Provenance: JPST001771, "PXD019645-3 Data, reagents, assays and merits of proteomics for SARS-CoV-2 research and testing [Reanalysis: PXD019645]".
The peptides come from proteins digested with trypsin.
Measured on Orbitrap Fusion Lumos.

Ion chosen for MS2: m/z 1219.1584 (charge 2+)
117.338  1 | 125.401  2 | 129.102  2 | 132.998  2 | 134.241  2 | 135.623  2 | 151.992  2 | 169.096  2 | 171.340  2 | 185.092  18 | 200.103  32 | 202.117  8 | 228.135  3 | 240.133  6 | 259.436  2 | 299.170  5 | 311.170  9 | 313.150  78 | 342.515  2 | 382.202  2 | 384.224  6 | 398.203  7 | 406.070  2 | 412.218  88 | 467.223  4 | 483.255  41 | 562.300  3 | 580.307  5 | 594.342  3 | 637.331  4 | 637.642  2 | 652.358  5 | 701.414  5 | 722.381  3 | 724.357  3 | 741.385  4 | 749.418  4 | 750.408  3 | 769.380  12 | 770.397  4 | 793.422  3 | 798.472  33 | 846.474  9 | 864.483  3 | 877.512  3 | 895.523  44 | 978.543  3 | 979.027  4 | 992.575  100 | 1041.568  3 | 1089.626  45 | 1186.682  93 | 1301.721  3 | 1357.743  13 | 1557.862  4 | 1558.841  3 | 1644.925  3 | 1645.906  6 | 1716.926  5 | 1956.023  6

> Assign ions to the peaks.
* 992.575 = y9
* 1186.682 = y11
* 412.218 = b4
* 313.150 = b3
* 1089.626 = y10
* 895.523 = y8
* 483.255 = b5
* 798.472 = y7
* 200.103 = AQ internal
* 185.092 = b2
* 1357.743 = y13
* 311.170 = APAA internal
* 398.203 = PAAAS internal
* 384.224 = a4
* 240.133 = APA internal
* 580.307 = b6
* 299.170 = AQV internal
* 701.414 = y6
* 1557.862 = y15
* 877.512 = y8-H2O
* 793.422 = b9
* 228.135 = QV internal
* 562.300 = b6-H2O
* 722.381 = b8
* 129.102 = y1-H2O
* 169.096 = AP internal

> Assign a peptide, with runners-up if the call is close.
(ac)-AAQVAPAAASSLGNPPPPPPSELKK
Reliability: 99%

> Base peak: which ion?
The ion observed at m/z 992.575 is y9. It represents the last 9 residues (PPPPSELKK), charge 1+.

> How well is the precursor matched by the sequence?
The theoretical m/z is 1219.1579, which gives an error of +0.4 ppm.

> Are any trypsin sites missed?
It contains 1, located after K24.